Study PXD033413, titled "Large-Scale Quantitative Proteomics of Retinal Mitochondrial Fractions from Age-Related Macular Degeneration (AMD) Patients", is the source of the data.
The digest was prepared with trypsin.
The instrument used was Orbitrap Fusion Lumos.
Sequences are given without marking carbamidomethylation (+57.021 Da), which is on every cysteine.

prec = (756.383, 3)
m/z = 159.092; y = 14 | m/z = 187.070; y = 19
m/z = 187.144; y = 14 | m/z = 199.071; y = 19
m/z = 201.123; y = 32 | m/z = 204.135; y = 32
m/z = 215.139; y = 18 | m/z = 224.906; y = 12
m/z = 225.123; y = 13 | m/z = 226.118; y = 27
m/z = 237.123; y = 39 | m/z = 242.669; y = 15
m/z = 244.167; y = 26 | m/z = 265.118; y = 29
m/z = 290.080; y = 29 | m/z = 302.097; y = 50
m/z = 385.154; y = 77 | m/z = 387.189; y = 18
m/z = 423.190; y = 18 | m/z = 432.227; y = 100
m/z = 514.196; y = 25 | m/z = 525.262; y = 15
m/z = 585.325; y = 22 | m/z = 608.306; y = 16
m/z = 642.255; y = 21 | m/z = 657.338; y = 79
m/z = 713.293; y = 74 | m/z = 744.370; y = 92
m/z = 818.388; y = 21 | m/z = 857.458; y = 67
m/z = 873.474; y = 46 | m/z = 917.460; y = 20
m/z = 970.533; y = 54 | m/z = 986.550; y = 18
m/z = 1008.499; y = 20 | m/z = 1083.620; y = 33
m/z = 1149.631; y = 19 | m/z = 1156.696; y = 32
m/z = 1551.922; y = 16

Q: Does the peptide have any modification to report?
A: Yes. Modification list: cyclisation to pyroglutamate on the N-terminus.

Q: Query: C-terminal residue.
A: It is lysine (K).

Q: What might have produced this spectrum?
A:
1) [Gln->pyro-Glu]-QLCEQAPSTSVLLLSPQPMGK | confident, 99%

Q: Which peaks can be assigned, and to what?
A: {"LS internal": 201.12, "y2": 204.14, "b2": 225.12, "PQ internal": 226.12, "CE internal": 290.08, "b3": 385.15, "y4": 432.23, "b4": 514.20, "PSTSVL internal": 585.33, "b5": 642.26, "y6": 657.34, "b6": 713.29, "y7": 744.37, "y8": 857.46, "y9": 970.53, "y10": 1083.62}

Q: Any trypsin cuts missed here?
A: Count: 0.

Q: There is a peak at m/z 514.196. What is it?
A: At m/z 514.196 the ion is b4, which denotes the first 4 residues (QLCE), charge 1+.

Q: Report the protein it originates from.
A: Alanine--tRNA ligase, mitochondrial (AARS2, Q5JTZ9), residues 902 to 922.

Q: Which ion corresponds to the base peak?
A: The ion observed at m/z 432.227 is y4. It represents the last 4 residues (PMGK), charge 1+.